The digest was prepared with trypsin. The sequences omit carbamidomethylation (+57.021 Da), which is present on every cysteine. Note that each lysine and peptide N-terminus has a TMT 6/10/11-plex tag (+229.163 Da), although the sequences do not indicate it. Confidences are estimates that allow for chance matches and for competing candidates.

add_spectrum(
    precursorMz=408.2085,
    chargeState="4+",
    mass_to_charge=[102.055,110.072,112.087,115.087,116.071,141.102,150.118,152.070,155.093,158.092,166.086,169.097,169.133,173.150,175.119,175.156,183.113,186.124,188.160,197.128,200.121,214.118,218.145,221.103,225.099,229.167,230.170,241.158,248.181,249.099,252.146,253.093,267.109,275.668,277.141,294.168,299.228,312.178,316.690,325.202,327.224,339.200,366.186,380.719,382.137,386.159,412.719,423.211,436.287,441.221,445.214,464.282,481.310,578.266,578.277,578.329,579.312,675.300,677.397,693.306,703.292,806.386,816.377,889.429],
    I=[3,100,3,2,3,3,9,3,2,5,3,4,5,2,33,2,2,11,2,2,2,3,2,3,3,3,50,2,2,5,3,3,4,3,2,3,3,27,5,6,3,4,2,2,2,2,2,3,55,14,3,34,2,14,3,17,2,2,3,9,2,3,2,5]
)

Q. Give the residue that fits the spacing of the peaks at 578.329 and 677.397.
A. The step is 99.068; valine (V) has residue mass 99.068 and matches it.

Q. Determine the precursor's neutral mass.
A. By the relation M = (m/z − 1.00728) × 4, M is 1628.805 Da.

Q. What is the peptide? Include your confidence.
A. PHNVM(ox)IDHEHR (0.99)

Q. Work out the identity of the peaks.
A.
175.12 y1
312.18 y2
441.22 y3
578.28 y4
693.31 y5
806.39 y6
327.22 b1
464.28 b2
578.33 b3
677.40 b4
339.20 b4++
412.72 b5++
158.09 y1-NH3
294.17 y2-H2O
423.21 y3-H2O
675.30 y5-H2O
889.43 y7-CH4SO
299.23 a1
436.29 a2
186.12 internal NV-CO
214.12 internal NV
225.10 internal DH-CO
249.10 internal HE-H2O
253.09 internal DH
267.11 internal HE
382.14 internal DHE
102.06 imm(E)
110.07 imm(H)
112.09 imm(R-NH3)
230.17 intact tag

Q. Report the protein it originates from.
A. Casein kinase II subunit alpha (CSNK2A1, P68400), residues 159 to 169; the same sequence is also encoded elsewhere (other genes: 1).

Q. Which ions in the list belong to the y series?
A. y1, y2, y3, y4, y5 and y6.